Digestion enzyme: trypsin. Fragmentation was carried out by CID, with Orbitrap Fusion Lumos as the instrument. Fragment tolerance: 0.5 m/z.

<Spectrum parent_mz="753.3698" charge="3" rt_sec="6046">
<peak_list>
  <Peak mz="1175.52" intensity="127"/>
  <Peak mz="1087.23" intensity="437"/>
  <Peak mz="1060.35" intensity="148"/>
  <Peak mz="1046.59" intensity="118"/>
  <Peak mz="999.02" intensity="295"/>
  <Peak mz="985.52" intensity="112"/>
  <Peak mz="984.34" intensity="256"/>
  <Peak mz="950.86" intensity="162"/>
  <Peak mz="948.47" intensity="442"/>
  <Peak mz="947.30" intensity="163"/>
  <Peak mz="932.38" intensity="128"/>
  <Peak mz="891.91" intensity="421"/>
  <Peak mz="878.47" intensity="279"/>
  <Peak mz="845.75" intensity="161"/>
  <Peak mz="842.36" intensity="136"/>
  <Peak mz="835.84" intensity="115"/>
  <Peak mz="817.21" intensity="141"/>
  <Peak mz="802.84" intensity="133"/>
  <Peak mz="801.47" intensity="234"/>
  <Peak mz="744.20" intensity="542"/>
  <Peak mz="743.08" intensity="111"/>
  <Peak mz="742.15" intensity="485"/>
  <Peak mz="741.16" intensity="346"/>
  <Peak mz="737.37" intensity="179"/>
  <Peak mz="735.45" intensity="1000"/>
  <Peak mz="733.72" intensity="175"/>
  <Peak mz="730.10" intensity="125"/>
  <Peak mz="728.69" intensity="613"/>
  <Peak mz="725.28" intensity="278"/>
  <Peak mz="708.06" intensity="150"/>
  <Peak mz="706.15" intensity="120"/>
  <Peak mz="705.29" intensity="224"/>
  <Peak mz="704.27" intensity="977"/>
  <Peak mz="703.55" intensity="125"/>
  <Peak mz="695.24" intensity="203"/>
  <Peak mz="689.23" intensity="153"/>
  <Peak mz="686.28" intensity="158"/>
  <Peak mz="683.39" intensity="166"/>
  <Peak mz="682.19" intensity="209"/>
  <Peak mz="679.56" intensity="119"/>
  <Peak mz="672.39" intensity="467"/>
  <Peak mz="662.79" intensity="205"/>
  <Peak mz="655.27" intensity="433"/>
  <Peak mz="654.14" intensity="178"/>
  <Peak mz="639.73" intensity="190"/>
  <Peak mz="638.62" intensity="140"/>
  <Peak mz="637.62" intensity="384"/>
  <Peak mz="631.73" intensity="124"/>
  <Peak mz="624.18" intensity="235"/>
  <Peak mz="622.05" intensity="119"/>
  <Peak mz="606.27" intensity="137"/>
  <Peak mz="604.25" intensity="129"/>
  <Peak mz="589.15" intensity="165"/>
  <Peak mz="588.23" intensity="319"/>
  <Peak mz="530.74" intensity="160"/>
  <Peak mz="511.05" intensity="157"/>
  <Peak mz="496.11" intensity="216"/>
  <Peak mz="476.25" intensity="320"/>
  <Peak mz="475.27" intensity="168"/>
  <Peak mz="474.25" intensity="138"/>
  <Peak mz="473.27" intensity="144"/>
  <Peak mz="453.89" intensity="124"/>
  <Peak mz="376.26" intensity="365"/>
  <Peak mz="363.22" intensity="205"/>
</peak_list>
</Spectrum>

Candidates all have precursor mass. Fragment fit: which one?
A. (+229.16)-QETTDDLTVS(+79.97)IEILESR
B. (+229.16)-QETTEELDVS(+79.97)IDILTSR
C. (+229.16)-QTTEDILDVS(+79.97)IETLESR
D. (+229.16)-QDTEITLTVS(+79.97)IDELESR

(B)
b and y ions matched to peaks: 4 for A, 13 for B, 2 for C and 3 for D.

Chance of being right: 99%
Identified fragments: y3 = 363.22, y4 = 476.25, b3 or b8++ = 588.23, b9++ = 637.62, y6-H2O = 686.28, b4 = 689.23, y6 = 704.27, y6 M+1 = 705.29, b11-H3PO4++ = 728.69, y7 = 817.21, y14++ or b12++ = 835.84, b13++ = 891.91, b6 = 947.30, b14++ = 948.47, y16++ = 950.86, y8 = 984.34, y8 M+1 = 985.52, b15++ = 999.02, b7 = 1060.35, b8 = 1175.52